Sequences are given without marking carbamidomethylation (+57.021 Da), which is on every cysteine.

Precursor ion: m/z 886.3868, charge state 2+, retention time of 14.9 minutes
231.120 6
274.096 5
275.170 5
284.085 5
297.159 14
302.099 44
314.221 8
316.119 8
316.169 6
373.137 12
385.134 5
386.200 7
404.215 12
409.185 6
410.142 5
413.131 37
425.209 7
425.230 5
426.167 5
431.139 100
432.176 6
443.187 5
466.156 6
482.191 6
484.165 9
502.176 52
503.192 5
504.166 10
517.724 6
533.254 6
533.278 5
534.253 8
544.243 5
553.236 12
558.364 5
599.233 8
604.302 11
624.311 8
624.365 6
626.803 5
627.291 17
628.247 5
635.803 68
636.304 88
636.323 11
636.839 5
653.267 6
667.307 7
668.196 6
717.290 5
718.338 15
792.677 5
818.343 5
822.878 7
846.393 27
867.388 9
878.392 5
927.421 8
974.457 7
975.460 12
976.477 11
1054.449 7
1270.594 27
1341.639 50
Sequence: (ac)-SGEDAPAQQQNAEEQK
Certainty: almost certain, 99%
Competing matches: none found
Calculated mass: 1770.7656 Da
Share of listed intensity explained: 70%
Neutral mass: 1770.759 Da
Labelled peaks:
231.120 6 ?
274.096 5 ?
275.170 5 y(2)
284.085 5 ?
297.159 14 ?
302.099 44 internal-GED
314.221 8 ?
316.119 8 b(3)
316.169 6 ?
373.137 12 internal-GEDA
385.134 5 ?
386.200 7 y(3)-H2O
404.215 12 y(3)
409.185 6 ?
410.142 5 ?
413.131 37 b(4)-H2O
425.209 7 ?
425.230 5 ?
426.167 5 ?
431.139 100 b(4)
432.176 6 ?
443.187 5 internal-QNAE
466.156 6 ?
482.191 6 ?
484.165 9 b(5)-H2O
502.176 52 b(5)
503.192 5 ?
504.166 10 ?
517.724 6 ?
533.254 6 y(4)
533.278 5 ?
534.253 8 ?
544.243 5 ?
553.236 12 ?
558.364 5 ?
599.233 8 b(6)
604.302 11 y(5)
624.311 8 ?
624.365 6 ?
626.803 5 y(11)-H2O 2+
627.291 17 y(11)-NH3 2+
628.247 5 ?
635.803 68 y(11) 2+
636.304 88 y(11) 2+ M+1
636.323 11 ?
636.839 5 ?
653.267 6 ?
667.307 7 ?
668.196 6 ?
717.290 5 ?
718.338 15 y(6)
792.677 5 ?
818.343 5 ?
822.878 7 ?
846.393 27 y(7)
867.388 9 ?
878.392 5 ?
927.421 8 ?
974.457 7 y(8)
975.460 12 ?
976.477 11 ?
1054.449 7 b(10)
1270.594 27 y(11)
1341.639 50 y(12)

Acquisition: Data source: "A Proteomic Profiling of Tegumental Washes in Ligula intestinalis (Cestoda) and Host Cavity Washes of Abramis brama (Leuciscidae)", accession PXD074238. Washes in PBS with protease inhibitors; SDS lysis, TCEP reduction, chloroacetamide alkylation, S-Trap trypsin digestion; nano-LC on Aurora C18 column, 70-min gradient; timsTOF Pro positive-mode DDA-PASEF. Recorded for this sample: extract: PBS wash with protease inhibitors. The digestion used trypsin. Mass spectrometer used: timsTOF Pro.